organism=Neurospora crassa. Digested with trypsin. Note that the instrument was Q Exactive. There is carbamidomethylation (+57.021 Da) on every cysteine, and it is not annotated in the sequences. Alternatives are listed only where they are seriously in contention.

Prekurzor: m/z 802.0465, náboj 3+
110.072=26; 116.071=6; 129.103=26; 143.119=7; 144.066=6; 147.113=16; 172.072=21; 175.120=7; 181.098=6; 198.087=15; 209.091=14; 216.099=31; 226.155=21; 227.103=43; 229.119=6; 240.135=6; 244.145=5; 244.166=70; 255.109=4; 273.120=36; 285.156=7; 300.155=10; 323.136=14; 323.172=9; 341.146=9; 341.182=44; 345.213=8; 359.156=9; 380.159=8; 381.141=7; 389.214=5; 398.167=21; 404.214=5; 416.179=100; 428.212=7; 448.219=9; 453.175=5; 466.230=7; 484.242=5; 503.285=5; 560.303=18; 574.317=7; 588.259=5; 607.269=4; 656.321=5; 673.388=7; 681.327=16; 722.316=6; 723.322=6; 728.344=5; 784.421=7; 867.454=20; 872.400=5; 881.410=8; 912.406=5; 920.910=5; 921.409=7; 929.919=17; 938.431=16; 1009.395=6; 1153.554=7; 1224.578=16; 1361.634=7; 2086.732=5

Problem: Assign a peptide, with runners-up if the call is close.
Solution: (ac)-TTNGINGTNGAHANGDGHINTTPK
Estimated probability: 0.99

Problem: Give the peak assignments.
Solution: 147.113 y1; 244.166 y2; 345.213 y3; 560.303 y5; 673.388 y6; 867.454 y8; 1153.554 y11; 1224.578 y12; 1361.634 y13; 681.327 y13²⁺; 881.410 y18²⁺; 938.431 y19²⁺; 144.066 b1; 359.156 b3; 416.179 b4; 129.103 y1-H2O; 226.155 y2-H2O; 872.400 y18-H2O²⁺; 929.919 y19-NH3²⁺; 227.103 b2-H2O; 341.146 b3-H2O; 398.167 b4-H2O; 116.071 a1; 172.072 int(NG); 198.087 int(TN-H2O); 216.099 int(TN); 255.109 int(TNG-H2O); 273.120 int(TNG); 285.156 int(NGI); 300.155 int(TTP); 110.072 immonium H

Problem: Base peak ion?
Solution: m/z 416.179 is identified as b4, representing the first 4 residues (TTNG), charge 1+.

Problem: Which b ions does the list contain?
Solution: b1, b3 and b4.

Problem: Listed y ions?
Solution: y1, y2, y3, y5, y6, y8, y11, y12, y13, y18 and y19.